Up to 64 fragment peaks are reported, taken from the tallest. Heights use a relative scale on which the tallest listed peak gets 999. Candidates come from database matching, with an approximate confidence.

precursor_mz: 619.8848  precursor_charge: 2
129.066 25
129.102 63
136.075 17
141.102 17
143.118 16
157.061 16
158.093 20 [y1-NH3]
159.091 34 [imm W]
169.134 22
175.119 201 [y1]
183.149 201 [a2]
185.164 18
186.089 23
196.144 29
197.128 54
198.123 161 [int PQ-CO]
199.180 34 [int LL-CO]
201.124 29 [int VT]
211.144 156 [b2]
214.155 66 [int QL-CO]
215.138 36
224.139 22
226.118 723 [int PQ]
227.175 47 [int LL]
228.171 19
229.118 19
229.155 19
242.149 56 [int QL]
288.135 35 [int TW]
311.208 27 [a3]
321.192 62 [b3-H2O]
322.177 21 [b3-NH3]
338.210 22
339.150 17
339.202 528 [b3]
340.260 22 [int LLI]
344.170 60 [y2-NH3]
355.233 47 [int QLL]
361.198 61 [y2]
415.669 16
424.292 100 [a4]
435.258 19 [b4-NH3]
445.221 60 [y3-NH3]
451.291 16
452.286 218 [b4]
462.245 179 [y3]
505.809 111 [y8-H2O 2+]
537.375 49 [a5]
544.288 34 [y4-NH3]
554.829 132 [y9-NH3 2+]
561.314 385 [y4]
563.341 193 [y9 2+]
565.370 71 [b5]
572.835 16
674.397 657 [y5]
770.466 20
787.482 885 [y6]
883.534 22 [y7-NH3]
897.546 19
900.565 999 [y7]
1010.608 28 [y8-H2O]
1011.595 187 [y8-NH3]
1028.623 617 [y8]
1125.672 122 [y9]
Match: LPQLLIVTWR
Match probability: 99%
Error: +0.3 ppm | Share of listed intensity explained: 93% | Protein match: Phosphonopyruvate decarboxylase (ppd, Q1LMD8) | Location: 93-102

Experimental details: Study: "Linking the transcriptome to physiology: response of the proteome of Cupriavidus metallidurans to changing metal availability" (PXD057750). The biological source of the sample is Cupriavidus metallidurans CH34. Digestion enzyme: trypsin. The spectra come from Orbitrap Exploris 480, and fragmentation was by HCD.